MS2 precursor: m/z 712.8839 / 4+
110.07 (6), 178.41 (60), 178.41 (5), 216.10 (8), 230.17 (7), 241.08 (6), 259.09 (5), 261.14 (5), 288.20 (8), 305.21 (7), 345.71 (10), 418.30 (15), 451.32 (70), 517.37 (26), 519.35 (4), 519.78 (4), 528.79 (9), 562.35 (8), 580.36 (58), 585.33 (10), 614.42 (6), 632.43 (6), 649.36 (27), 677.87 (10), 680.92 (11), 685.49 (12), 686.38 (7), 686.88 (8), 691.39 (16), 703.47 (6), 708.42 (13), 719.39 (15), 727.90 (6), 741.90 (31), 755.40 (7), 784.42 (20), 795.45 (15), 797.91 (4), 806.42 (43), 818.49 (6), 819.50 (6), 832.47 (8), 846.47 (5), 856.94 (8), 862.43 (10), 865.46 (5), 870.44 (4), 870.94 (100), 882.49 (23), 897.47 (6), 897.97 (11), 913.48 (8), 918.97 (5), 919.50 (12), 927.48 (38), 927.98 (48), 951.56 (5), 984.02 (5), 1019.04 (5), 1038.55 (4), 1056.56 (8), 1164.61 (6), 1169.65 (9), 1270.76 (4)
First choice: [TMTpro]-EGLDISHLQGQEELLSSQEK[TMTpro] [0.99]
Mods: a TMTpro tag on the N-terminus and a TMTpro tag on K20; Elemental formula: C110[13C]14H204N28[15N]4O43; Calculated monoisotopic mass: 2847.5111 Da; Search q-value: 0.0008; Neutral mass: 2847.506 Da; Residues whose order the peaks leave open: E1-D4
Peak identities:
110.07 6 imm. H
178.41 60 none
178.41 5 none
216.10 8 internal SQ
230.17 7 none
241.08 6 internal EE-H2O
259.09 5 internal EE
261.14 5 none
288.20 8 none
305.21 7 cleaved tag
345.71 10 y3-H2O 2+
418.30 15 none
451.32 70 y1
517.37 26 none
519.35 4 none
519.78 4 b7-H2O 2+
528.79 9 b7 2+
562.35 8 y2-H2O
580.36 58 y2
585.33 10 b8 2+
614.42 6 none
632.43 6 none
649.36 27 b9 2+
677.87 10 b10 2+
680.92 11 none
685.49 12 none
686.38 7 none
686.88 8 none
691.39 16 y3-NH3
703.47 6 none
708.42 13 y3
719.39 15 b4
727.90 6 none
741.90 31 b11 2+
755.40 7 none
784.42 20 none
795.45 15 y4
797.91 4 b12-NH3 2+
806.42 43 b12 2+
818.49 6 none
819.50 6 none
832.47 8 b5
846.47 5 none
856.94 8 none
862.43 10 b13-NH3 2+
865.46 5 y5-NH3
870.44 4 none
870.94 100 b13 2+
882.49 23 y5
897.47 6 none
897.97 11 none
913.48 8 none
918.97 5 b14-NH3 2+
919.50 12 b6
927.48 38 b14 2+
927.98 48 b14 2+ 13C
951.56 5 none
984.02 5 b15 2+
1019.04 5 b16-NH3 2+
1038.55 4 b7-H2O
1056.56 8 b7
1164.61 6 none
1169.65 9 b8
1270.76 4 none

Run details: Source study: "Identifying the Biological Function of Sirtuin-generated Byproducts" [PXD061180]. Species sampled: Homo sapiens. Conditions of this sample: strain: HCT116; material: cell lysate; extract: soluble fraction after 48-58 °C heat gradient; multiplexed treatments: water control, O-acetyl-ADP-ribose, ADP-ribose, nicotinamide, NAD, AMP (1 mM each). Digested with trypsin. Fragment spectra were generated by HCD and measured on Orbitrap Fusion Lumos.